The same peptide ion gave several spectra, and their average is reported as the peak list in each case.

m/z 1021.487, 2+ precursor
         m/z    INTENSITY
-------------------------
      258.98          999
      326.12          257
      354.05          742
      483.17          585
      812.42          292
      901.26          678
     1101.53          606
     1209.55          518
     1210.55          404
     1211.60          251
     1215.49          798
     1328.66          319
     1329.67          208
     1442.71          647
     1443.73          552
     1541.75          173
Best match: EELEVNLNSLSEQHGESK
Confidence in the match: fairly confident
Calculated monoisotopic mass: 2040.9600 Da; Cleavages seen: 7 of 17; Order not shown by the fragments: L3-E4, S9-L10, S11-K18
Interpreted peaks:
  901.26 y8
  1101.53 y10
  1215.49 y11
  1328.66 y12
  1442.71 y13
  1541.75 y14
  258.98 b2
  354.05 b3-H2O
  483.17 b4-H2O
  1329.67 y12 13C
  1443.73 y13 13C

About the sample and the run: The sample originates from Zea mays. Tandem mass spectra were obtained by HCD. Fragment tolerance: 0.5 m/z.